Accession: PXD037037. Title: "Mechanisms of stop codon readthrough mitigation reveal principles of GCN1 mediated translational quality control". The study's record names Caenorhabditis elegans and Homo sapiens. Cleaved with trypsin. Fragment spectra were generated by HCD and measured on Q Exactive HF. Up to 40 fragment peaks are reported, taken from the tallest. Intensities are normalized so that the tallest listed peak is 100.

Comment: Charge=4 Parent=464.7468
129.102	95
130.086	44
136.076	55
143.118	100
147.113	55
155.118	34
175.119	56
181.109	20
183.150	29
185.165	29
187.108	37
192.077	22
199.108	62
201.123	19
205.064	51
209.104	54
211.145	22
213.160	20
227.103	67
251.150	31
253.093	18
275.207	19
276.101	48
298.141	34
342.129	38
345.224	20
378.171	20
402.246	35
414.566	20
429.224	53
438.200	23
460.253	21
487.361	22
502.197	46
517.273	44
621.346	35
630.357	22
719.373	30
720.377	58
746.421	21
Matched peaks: y_1 +K (147.11), y_2 +K (275.21), y_4 +LV (487.36), y_10(2+) (621.35), y_10(3+) (414.57), b_2 +GM(+15.99) (205.06), b_3 +A (276.10), b_5 +PE (502.20), y_1-H2O (129.10), y_1-NH3 (130.09), b_5-CH4SO (438.20), int(APE) (298.14), int(PED) (342.13), immonium Y (136.08)
ID: GM(+15.99)APELPEDLYHLVKK
Confidence: high
Modified residues: oxidation on M2
Chemical formula: C84H134N20O25S
Calculated monoisotopic mass: 1854.9550 Da
Error: +1.7 ppm
Intensity explained: 38%
From protein: Small ribosomal subunit protein uS15 (rps-13, P51404)
Position in protein: 79-94
Neutral mass: 1854.958 Da